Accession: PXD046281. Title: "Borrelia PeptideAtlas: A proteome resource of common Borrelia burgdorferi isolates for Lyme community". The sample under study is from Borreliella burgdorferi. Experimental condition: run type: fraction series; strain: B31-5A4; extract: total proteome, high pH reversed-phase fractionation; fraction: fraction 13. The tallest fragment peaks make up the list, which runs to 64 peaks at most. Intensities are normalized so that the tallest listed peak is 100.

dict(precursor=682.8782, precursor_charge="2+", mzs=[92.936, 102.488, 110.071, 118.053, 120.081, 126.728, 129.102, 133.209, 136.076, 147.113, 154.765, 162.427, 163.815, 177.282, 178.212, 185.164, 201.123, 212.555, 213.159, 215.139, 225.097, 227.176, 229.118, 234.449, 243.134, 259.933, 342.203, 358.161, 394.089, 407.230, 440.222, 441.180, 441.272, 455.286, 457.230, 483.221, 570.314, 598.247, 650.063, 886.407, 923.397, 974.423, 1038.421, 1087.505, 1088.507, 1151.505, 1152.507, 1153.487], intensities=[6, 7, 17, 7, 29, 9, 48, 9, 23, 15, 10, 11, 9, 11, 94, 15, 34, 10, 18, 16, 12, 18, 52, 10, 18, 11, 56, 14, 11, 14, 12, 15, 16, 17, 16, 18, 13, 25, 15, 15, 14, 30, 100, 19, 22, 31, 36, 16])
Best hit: LN[Deamidated]LLN[Deamidated]M[Oxidation]FIQIK - high; LN[Deamidated]LLNM[Oxidation]FIQ[Deamidated]IK - very low
Too few site-determining ions to place the modification firmly.
PTMs: deamidation on N2, deamidation on N5 and oxidation on M6 | Explained intensity: 27% | Observed mass: 1363.742 Da
Fragment matches (best match):
| m/z | ion |
|---|---|
| 147.113 | y1 |
| 229.118 | b2 |
| 342.203 | b3 |
| 455.286 | b4 |
| 570.314 | b5 |
| 129.102 | y1-H2O |
| 201.123 | a2 |
| 457.230 | int(N[Deamidated]LLN[Deamidated]) |
| 120.081 | Imm-F |